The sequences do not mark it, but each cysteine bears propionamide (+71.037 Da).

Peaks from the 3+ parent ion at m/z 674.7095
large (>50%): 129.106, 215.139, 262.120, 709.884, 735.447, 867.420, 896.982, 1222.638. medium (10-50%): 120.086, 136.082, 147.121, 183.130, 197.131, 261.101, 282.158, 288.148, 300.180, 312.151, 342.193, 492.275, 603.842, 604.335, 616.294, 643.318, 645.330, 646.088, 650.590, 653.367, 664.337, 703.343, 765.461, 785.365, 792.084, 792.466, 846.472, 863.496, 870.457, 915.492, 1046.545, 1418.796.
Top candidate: TKFNLPVDMLQFELAKK 0.90
PTMs: none
Theoretical neutral mass: 2021.1020 Da
Explained intensity: 38%
Protein match: Nebulin (NEB, A0A8C4F3W3)
Organism: Dicentrarchus labrax
Measured neutral mass: 2021.107 Da
Residues the ladder does not order: T1-K2, F3-L5, P6-V7, F12-K17
Marked peaks: y6 735.447, y7 863.496, y10 1222.638, y12 1418.796, y12++ 709.884, y15++ 896.982, b5 604.335, b8 915.492, b9 1046.545, y7-NH3 846.472, b6-H2O++ 342.193

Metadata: Sample organism: Dicentrarchus labrax. Myofibrillar (Tris/DTT/SDS) or sarcoplasmic (Tris) muscle extracts, acrylamide alkylation, short-GeLC in-gel trypsin digestion, C18 cleanup; nanoLC ChromXP C18 45 min gradient, TripleTOF 5600, IDA library of pooled mixture then SWATH per pool. Sample details: run type: pooled QC. The protein sample was treated with trypsin for digestion. The instrument used was TripleTOF 5600.